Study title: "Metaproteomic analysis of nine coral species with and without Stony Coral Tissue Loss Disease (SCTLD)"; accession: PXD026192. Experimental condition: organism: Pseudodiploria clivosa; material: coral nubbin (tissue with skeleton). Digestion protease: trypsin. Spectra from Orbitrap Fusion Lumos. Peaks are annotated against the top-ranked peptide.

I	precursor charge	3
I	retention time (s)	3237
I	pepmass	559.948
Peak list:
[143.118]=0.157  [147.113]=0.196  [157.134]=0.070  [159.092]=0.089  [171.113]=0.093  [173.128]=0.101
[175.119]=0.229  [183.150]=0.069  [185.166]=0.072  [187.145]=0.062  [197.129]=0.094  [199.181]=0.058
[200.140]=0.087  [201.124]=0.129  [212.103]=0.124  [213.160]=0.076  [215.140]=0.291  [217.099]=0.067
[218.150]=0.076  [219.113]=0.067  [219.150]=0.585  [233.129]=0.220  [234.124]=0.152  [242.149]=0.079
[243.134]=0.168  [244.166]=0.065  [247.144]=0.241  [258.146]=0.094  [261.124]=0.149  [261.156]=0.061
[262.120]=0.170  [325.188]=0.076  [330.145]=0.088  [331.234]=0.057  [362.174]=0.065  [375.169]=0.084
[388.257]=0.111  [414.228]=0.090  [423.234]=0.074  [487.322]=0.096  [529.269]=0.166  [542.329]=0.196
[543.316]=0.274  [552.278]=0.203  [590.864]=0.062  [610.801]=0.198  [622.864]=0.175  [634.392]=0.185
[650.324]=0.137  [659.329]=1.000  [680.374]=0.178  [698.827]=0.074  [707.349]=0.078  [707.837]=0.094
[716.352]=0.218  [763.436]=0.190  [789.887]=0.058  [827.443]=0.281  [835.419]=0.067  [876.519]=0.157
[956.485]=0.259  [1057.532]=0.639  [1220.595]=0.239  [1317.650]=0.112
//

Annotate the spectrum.
y1 at 175.119; NP internal at 212.103; a2 at 219.150; PY-CO internal at 233.129; FN-CO internal at 234.124; b2 at 247.144; KE internal at 258.146; PY internal at 261.124; FN internal at 262.120; PYT internal at 362.174; NPY internal at 375.169; y6²⁺ at 414.228; y3 at 423.234; y8²⁺ at 529.269; y4 at 552.278; y9²⁺ at 610.801; y10-H2O²⁺ at 650.324; y10²⁺ at 659.329; y5 at 680.374; y11-H2O²⁺ at 707.349; y11-NH3²⁺ at 707.837; y11²⁺ at 716.352; y12²⁺ at 789.887; y6 at 827.443; y7 at 956.485; y8 at 1057.532; y9 at 1220.595; y10 at 1317.650

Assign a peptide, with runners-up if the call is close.
  VFNPYTEFKEFTR (confidence 0.99)

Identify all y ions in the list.
y1, y3, y4, y5, y6, y7, y8, y9, y10, y11 and y12.

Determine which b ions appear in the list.
b2.

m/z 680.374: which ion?
The annotation at m/z 680.374 is y5, which stands for the last 5 residues (KEFTR), charge 1+.

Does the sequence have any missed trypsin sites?
1, C-terminal to K9.